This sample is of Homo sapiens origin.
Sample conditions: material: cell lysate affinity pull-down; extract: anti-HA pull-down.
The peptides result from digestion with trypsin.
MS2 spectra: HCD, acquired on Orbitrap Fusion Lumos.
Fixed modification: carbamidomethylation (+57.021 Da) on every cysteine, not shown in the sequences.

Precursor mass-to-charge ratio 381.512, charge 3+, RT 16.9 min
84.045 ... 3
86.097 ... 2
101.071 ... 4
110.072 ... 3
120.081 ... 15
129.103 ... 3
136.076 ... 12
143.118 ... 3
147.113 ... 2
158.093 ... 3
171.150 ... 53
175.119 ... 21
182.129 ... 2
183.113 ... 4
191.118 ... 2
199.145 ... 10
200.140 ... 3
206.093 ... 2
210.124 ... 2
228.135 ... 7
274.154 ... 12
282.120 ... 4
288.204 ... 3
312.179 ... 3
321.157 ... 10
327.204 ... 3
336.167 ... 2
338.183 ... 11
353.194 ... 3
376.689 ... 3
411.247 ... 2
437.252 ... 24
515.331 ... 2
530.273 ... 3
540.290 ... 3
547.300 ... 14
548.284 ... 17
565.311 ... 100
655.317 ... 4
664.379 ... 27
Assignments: y1 +R at 175.119; y2 +H at 312.179; y3 +V at 411.247; y4 +E at 540.290; y5 +D at 655.317; y6^2 +P at 376.689; y1-NH3 at 158.093; a2 at 191.118; imm. E-H2O at 84.045; imm. H at 110.072; imm. F at 120.081
Proposed sequence: FADGPDEVHR
Assignment confidence: 0.90
Modified residues: none
Molecular formula: C49H71N15O17
Bond coverage: 6 of 9
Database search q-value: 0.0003
Protein match: Acyl-CoA dehydrogenase family member 10 (ACAD10, Q6JQN1)
Protein's organism: Homo sapiens